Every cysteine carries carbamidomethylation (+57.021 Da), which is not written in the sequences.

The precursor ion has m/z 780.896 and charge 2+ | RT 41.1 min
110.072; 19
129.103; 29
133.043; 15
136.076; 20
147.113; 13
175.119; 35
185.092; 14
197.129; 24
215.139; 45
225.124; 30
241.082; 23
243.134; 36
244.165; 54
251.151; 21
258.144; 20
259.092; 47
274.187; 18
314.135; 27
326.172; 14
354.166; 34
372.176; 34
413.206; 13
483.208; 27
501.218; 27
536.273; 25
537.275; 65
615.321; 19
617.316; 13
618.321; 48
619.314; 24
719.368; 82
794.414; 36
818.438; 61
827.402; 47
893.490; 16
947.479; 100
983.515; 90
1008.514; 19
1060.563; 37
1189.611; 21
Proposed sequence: ELEEIEVTGGTEVR
Reliability: highly likely
Modifications: none | Monoisotopic mass: 1559.7679 Da | Matched intensity: 54% | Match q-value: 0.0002 | Protein match: Small ribosomal subunit protein uS2 (rpsB, Q0RDQ4) | Residues whose order the peaks leave open: E1-L2, G9-E12
Matched peaks:
110.072; 19 <?>
129.103; 29 <?>
133.043; 15 <?>
136.076; 20 <?>
147.113; 13 <?>
175.119; 35 <y1+>
185.092; 14 <?>
197.129; 24 <?>
215.139; 45 <a2+>
225.124; 30 <b2-H2O+>
241.082; 23 <internal EE-H2O>
243.134; 36 <b2+>
244.165; 54 <?>
251.151; 21 <?>
258.144; 20 <internal VTG>
259.092; 47 <internal EE>
274.187; 18 <y2+>
314.135; 27 <?>
326.172; 14 <?>
354.166; 34 <b3-H2O+>
372.176; 34 <b3+>
413.206; 13 <?>
483.208; 27 <b4-H2O+>
501.218; 27 <b4+>
536.273; 25 <?>
537.275; 65 <?>
615.321; 19 <?>
617.316; 13 <?>
618.321; 48 <y6+>
619.314; 24 <?>
719.368; 82 <y7+>
794.414; 36 <?>
818.438; 61 <y8+>
827.402; 47 <?>
893.490; 16 <?>
947.479; 100 <y9+>
983.515; 90 <?>
1008.514; 19 <?>
1060.563; 37 <y10+>
1189.611; 21 <y11+>

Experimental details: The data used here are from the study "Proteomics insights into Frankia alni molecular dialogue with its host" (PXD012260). The sample was prepared from Frankia alni ACN14a. The peptides come from proteins digested with trypsin. Instrument of acquisition: Q Exactive.